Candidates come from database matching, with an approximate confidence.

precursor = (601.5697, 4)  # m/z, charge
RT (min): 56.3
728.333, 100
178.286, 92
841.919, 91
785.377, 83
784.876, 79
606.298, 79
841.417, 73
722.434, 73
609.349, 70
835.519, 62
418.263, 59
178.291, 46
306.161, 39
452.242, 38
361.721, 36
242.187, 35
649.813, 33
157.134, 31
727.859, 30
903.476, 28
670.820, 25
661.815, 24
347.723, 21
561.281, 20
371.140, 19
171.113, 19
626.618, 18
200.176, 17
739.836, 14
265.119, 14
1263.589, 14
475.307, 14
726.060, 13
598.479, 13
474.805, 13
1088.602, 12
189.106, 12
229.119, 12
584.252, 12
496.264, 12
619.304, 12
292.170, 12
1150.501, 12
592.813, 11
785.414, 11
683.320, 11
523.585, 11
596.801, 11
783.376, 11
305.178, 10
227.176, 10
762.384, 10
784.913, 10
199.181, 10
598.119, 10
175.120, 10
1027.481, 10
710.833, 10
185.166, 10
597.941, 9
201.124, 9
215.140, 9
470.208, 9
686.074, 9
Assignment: QRPNLLLLDEPTNHLDLDMR, 0.99
Mods: none | Chemical formula: C103H171N31O33S | Theoretical neutral mass: 2402.2376 Da | Matched intensity: 59% | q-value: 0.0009 | Protein: Probable ATP-binding protein YheS (yheS, P63390) | Species: Escherichia coli
Assigned peaks:
728.333: y12++
841.919: y14++ M+1
785.377: y13++ M+1
784.876: y13++
606.298: y10++
841.417: y14++
722.434: b6
609.349: b5
835.519: b7
418.263: b7++
306.161: y2
361.721: b6++
670.820: y11++
661.815: y11-H2O++
561.281: y14+++
475.307: b8++ M+1
474.805: b8++
229.119: LD internal
496.264: b4
523.585: y13+++
305.178: b5++
227.176: LL internal
762.384: y6
199.181: LL-CO internal
175.120: y1
201.124: LD-CO internal

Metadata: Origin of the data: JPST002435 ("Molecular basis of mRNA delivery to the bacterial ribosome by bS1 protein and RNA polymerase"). Organism: Escherichia coli. Recorded for this sample: fraction: peptide SEC fraction 7. Enzymatic digestion was performed using trypsin. Instrument: Orbitrap Fusion Lumos; fragmentation: HCD.